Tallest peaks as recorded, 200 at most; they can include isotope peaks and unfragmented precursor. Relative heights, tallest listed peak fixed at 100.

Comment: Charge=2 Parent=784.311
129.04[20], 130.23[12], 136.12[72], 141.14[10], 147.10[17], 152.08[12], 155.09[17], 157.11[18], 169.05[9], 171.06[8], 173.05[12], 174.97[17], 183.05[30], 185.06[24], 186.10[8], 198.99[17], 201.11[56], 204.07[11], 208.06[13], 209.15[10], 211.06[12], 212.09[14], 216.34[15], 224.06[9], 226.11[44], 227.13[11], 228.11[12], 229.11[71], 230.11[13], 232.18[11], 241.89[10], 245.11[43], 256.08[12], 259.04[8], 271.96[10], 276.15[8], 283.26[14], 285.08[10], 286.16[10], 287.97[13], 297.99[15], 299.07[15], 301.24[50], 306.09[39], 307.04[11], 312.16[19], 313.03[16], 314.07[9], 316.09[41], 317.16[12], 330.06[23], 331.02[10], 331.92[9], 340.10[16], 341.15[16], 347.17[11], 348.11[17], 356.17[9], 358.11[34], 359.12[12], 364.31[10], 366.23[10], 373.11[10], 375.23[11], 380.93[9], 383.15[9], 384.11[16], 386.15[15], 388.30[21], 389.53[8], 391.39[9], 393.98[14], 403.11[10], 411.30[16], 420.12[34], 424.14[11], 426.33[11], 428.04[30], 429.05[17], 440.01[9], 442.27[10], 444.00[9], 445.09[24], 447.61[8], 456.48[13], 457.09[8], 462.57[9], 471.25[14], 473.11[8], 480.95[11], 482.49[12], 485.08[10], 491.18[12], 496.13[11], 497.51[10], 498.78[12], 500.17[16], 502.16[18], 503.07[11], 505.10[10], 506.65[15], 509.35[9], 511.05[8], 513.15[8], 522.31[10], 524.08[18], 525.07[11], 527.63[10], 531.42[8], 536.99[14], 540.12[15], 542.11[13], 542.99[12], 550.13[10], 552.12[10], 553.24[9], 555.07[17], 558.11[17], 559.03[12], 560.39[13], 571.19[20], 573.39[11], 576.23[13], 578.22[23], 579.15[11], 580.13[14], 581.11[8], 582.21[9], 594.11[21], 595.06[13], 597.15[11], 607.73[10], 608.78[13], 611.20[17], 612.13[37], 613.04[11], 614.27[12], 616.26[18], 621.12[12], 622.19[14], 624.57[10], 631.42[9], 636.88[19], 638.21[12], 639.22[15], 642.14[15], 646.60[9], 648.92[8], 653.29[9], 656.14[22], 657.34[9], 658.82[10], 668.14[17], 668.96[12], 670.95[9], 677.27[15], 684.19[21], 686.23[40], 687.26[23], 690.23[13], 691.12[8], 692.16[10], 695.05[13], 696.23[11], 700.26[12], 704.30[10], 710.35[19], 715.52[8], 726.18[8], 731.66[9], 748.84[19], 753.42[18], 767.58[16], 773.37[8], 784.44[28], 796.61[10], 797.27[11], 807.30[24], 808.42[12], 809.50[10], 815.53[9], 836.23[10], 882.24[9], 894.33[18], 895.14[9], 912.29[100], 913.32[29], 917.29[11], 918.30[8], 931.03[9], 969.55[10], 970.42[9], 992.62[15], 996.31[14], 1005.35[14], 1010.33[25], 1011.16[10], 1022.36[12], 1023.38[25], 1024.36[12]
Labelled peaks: 147.10 -> y1, 201.11 -> a2, 204.07 -> y2, 211.06 -> b2-H2O, 229.11 -> b2, 301.24 -> y3, 330.06 -> a3, 340.10 -> b3-H2O, 358.11 -> b3, 359.12 -> b3 isotope, 388.30 -> y4, 445.09 -> y5, 502.16 -> y6, 558.11 -> b5, 686.23 -> y8-H3PO4, 687.26 -> y8-H3PO4 isotope, 912.29 -> y10-H3PO4, 1010.33 -> y10, 1011.16 -> y10 isotope
Candidates:
1. LDEAEPEDS(ph)GGSPGK [probable]
2. LDEAEPEDSGGS(ph)PGK [unlikely]
The doubt is over which residue is modified.
Formula: C60H95N16O31P | Calculated monoisotopic mass: 1566.6087 Da | Matched intensity: 19% | Protein match: Cholesin (Chlsn, Q9CXL3)

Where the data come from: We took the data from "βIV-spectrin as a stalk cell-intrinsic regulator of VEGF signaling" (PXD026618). The sample was taken from Mus musculus. Sample conditions: material: endothelial cells; extract: phosphopeptide enrichment, TiO2. Acquisition was done on Orbitrap Fusion Lumos. Expect fragment mass errors of up to 0.5 m/z.